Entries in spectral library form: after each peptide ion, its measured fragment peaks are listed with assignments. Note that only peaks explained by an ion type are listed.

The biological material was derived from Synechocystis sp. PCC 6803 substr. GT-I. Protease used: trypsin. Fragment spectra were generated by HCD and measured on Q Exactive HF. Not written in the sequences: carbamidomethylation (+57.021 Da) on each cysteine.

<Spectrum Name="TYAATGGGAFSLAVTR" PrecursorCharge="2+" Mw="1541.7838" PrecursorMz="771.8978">
<mass_to_charge>120.081 136.076 143.082 173.092 175.119 183.113 201.124 226.119 235.108 237.124 244.129 265.119 276.167 306.145 318.145 336.156 375.236 379.198 389.182 407.193 446.272 490.231 547.253 559.356 559.802 595.320 630.839 646.389 732.328 750.346 793.458 864.496 921.516 978.539 1035.559 1136.607 1189.632 1207.645 1260.666 1278.683</mass_to_charge>
<rel>0.044 0.306 0.052 0.060 0.165 0.067 0.086 0.040 0.071 0.863 0.068 0.750 0.108 0.039 0.089 0.688 0.094 0.040 0.045 0.129 0.154 0.051 0.056 0.075 0.043 0.089 0.082 0.213 0.039 0.048 0.288 0.125 0.227 0.396 1.000 0.875 0.044 0.415 0.048 0.334</rel>
<ion>"Imm-F" "Imm-Y" "int AA" "int AT" "y1" "int SL-H2O" "int SL" "int AAT-H2O" "int YA" "a2" "int AAT" "b2" "y2" "int YAA" "b3-H2O" "b3" "y3" "a4" "b4-H2O" "b4" "y4" "b5-H2O" "b6-H2O" "y5" "y12-H2O²⁺" "y13-H2O²⁺" "y14-H2O²⁺" "y6" "b9-H2O" "b9" "y7" "y8" "y9" "y10" "y11" "y12" "y13-H2O" "y13" "y14-H2O" "y14"</ion>
</Spectrum>
P(correct): 99%

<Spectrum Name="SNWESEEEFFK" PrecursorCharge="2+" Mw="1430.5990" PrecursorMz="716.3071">
<mass_to_charge>102.055 120.081 129.102 130.086 147.113 159.092 174.087 185.056 199.071 202.082 217.082 259.093 273.135 276.171 277.118 288.134 294.181 301.130 316.129 346.123 360.166 370.154 371.137 388.162 406.160 441.250 475.167 500.178 517.202 552.282 570.292 607.256 699.336 707.793 810.367 828.377 897.398 915.409 1026.439 1044.452 1230.531</mass_to_charge>
<rel>0.036 0.211 0.077 0.082 0.160 1.000 0.095 0.154 0.029 0.537 0.039 0.037 0.045 0.024 0.022 0.081 0.228 0.022 0.124 0.028 0.023 0.028 0.130 0.146 0.028 0.222 0.065 0.078 0.037 0.026 0.143 0.076 0.139 0.051 0.026 0.146 0.041 0.870 0.149 0.509 0.339</rel>
<ion>"Imm-E" "Imm-F" "y1-H2O" "y1-NH3" "y1" "Imm-W" "a2" "b2-NH3" "int ES-H2O" "b2" "int ES" "int EE" "int NW-CO" "y2-H2O" "int EF" "int WE-CO" "y2" "int NW" "int WE" "int ESE" "a3" "b3-H2O" "b3-NH3" "b3" "int EEF" "y3" "int ESEE" "b4-NH3" "b4" "y4-H2O" "y4" "y9-NH3²⁺" "y5" "parent-NH3²⁺" "y6-H2O" "y6" "y7-H2O" "y7" "y8-H2O" "y8" "y9"</ion>
</Spectrum>
P(correct): 99%

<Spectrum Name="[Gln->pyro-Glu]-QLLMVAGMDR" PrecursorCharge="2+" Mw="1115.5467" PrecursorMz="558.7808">
<mass_to_charge>86.097 104.053 158.093 171.113 175.119 197.129 203.122 217.137 225.124 231.117 245.132 273.120 290.146 310.212 338.208 421.186 441.252 461.181 469.248 478.208 532.217 540.321 549.245 568.316 648.314 779.354 892.445</mass_to_charge>
<rel>0.535 0.268 0.016 0.014 0.220 0.032 0.116 0.049 0.015 0.036 0.046 0.044 0.046 0.096 0.736 0.031 0.016 0.024 0.173 0.347 0.035 0.024 1.000 0.037 0.625 0.194 0.015</rel>
<ion>"Imm-L/I" "Imm-M" "y1-NH3" "int VA" "y1" "a2" "int MV-CO" "int LM-CO" "b2" "int MV" "int LM" "y2-NH3" "y2" "a3" "b3" "y3" "a4" "y4-NH3" "b4" "y4" "y5-NH3" "a5" "y5" "b5" "y6" "y7" "y8"</ion>
</Spectrum>
P(correct): 99%